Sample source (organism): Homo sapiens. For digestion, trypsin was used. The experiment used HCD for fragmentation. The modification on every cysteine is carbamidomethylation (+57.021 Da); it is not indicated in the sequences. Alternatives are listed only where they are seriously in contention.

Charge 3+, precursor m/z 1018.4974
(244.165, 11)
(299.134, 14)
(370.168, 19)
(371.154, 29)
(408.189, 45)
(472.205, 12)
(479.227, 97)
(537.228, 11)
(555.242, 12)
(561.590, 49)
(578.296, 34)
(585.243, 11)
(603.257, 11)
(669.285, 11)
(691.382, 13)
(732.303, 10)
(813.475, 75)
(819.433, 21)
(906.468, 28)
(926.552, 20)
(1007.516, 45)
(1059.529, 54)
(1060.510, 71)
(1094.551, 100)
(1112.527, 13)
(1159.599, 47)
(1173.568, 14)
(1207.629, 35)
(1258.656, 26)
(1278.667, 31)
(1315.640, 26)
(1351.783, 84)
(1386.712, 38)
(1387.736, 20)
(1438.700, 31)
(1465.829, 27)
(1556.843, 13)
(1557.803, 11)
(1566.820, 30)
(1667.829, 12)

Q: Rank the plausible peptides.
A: TEDSGLQ[Deamidated]TQVIAAATQCALSTSQLVACTK (fairly confident, 90%) / TEDSGLQTQ[Deamidated]VIAAATQCALSTSQLVACTK (doubtful, 10%)

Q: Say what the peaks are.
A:
m/z 408.189: y(3)
m/z 479.227: y(4)
m/z 578.296: y(5)
m/z 585.243: b(6)-H2O
m/z 603.257: b(6)
m/z 691.382: y(6)
m/z 732.303: b(7)
m/z 819.433: y(7)
m/z 906.468: y(8)
m/z 1007.516: y(9)
m/z 1094.551: y(10)
m/z 1173.568: b(11)
m/z 1207.629: y(11)
m/z 1278.667: y(12)
m/z 1315.640: b(13)
m/z 1438.700: y(13)
m/z 1667.829: y(15)